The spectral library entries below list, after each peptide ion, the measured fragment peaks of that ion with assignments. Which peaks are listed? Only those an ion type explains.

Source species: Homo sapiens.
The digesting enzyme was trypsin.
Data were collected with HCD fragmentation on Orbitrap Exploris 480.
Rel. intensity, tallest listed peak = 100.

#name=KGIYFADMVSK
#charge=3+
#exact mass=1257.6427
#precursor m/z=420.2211
m/e & Rel. Int. & label \\
120.081 & 86.2 & immonium F \\
129.102 & 46.9 & y1-H2O \\
130.086 & 21.0 & y1-NH3 \\
136.076 & 100.0 & immonium Y \\
147.113 & 32.9 & y1 \\
219.080 & 5.5 & int. DM-CO \\
234.145 & 24.7 & y2 \\
247.075 & 6.5 & int. DM \\
299.209 & 7.7 & b3 \\
318.112 & 4.9 & int. ADM \\
333.214 & 4.6 & y3 \\
434.278 & 5.3 & a4 \\
462.272 & 23.5 & b4 \\
579.282 & 14.1 & y5 \\
609.338 & 15.6 & b5 \\
650.318 & 8.5 & y6 \\
Estimated confidence: 99%

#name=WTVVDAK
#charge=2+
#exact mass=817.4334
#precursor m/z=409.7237
m/e & Rel. Int. & label \\
129.102 & 36.3 & y1-H2O \\
147.113 & 29.1 & y1 \\
159.092 & 100.0 & immonium W \\
200.139 & 8.4 & y2-H2O \\
201.123 & 15.9 & y2-NH3 \\
218.150 & 72.8 & y2 \\
270.124 & 6.3 & b2-H2O \\
314.169 & 7.2 & int. VVD \\
315.166 & 2.8 & y3-H2O \\
333.177 & 28.7 & y3 \\
401.211 & 3.4 & parent-NH3^2 \\
415.218 & 4.5 & y4-NH3 \\
432.245 & 25.3 & y4 \\
531.314 & 23.0 & y5 \\
614.351 & 2.4 & y6-H2O \\
632.361 & 34.4 & y6 \\
Estimated confidence: 99%

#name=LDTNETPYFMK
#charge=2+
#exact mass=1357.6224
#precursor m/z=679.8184
m/e & Rel. Int. & label \\
120.081 & 34.4 & immonium F \\
129.102 & 100.0 & y1-H2O \\
130.086 & 18.4 & y1-NH3 \\
136.076 & 29.8 & immonium Y \\
147.113 & 34.1 & y1 \\
201.123 & 20.9 & a2 \\
216.098 & 17.5 & int. TN \\
229.118 & 26.8 & b2 \\
278.153 & 16.8 & y2 \\
327.130 & 5.1 & int. TNE-H2O \\
345.141 & 5.3 & int. TNE \\
408.192 & 17.6 & y3-NH3 \\
425.222 & 22.2 & y3 \\
509.240 & 4.9 & int. TPYF \\
539.234 & 3.8 & int. PYFM \\
588.289 & 7.5 & y4 \\
685.337 & 59.6 & y5 \\
786.385 & 23.0 & y6 \\
897.421 & 5.5 & y7-H2O \\
915.430 & 13.8 & y7 \\
1029.470 & 11.3 & y8 \\
1130.518 & 10.5 & y9 \\
1245.548 & 8.0 & y10 \\
Estimated confidence: 99%

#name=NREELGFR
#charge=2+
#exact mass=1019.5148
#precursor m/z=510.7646
m/e & Rel. Int. & label \\
120.081 & 33.8 & immonium F \\
158.092 & 21.9 & y1-NH3 \\
175.119 & 54.4 & y1 \\
254.124 & 17.9 & b2-NH3 \\
271.152 & 9.1 & b2 \\
305.161 & 9.8 & y2-NH3 \\
362.181 & 7.6 & y3-NH3 \\
379.209 & 14.2 & y3 \\
453.742 & 8.5 & y7^2 \\
492.292 & 27.5 & y4 \\
501.762 & 11.9 & parent-H2O^2 \\
502.252 & 100.0 & parent-NH3^2 \\
529.236 & 23.7 & b4 \\
603.325 & 4.5 & y5-H2O \\
621.336 & 17.4 & y5 \\
671.347 & 4.6 & a6 \\
699.341 & 30.7 & b6 \\
732.364 & 6.7 & y6-H2O \\
750.378 & 37.4 & y6 \\
818.417 & 18.9 & a7 \\
846.409 & 23.3 & b7 \\
Estimated confidence: 99%